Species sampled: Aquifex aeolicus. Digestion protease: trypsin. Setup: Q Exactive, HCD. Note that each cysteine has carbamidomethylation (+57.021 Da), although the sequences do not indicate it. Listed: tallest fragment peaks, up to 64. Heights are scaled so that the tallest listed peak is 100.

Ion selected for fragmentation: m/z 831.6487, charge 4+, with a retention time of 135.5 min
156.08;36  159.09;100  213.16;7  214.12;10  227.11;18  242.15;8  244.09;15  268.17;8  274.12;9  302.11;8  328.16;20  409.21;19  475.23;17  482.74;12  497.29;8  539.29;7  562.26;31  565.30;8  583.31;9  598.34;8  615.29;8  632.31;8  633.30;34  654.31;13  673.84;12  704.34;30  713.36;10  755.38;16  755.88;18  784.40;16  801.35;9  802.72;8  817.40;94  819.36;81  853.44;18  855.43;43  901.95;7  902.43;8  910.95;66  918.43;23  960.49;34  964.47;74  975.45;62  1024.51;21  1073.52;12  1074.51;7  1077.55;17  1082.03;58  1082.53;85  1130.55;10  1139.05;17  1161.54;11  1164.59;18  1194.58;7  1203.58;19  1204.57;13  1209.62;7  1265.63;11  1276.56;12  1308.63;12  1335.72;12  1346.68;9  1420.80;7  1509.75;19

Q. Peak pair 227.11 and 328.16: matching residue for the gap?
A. The two peaks differ by 101.05; this matches threonine (T), residue mass 101.05.

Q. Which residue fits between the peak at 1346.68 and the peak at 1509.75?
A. The residue matching the gap of 163.07 is tyrosine (Y), residue mass 163.06.

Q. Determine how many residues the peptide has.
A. 31 residues long.

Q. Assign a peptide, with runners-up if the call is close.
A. VIFHTDAAPSLGHYPVDVQDWGVDAASFTAH (0.99)

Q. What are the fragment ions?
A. 156.08: y1, 159.09: immonium W, 213.16: b2, 227.11: y2, 274.12: DW-CO internal, 302.11: DW internal, 328.16: y3, 475.23: y4, 497.29: b4, 562.26: y5, 615.29: y6-H2O, 633.30: y6, 654.31: PVDVQD internal, 673.84: b13²⁺, 704.34: y7, 713.36: b6, 755.38: b14²⁺, 755.88: b14²⁺+i, 784.40: b7, 801.35: y8-H2O, 802.72: b22³⁺, 819.36: y8, 853.44: b16²⁺, 855.43: b8, 901.95: b17-H2O²⁺, 910.95: b17²⁺, 918.43: y9, 960.49: b18²⁺, 975.45: y10, 1024.51: b19²⁺, 1073.52: b20-NH3²⁺, 1082.03: b20²⁺, 1082.53: b20²⁺+i, 1161.54: y11, 1194.58: b22-H2O²⁺, 1203.58: b22²⁺, 1209.62: b12, 1276.56: y12, 1346.68: b13, 1509.75: b14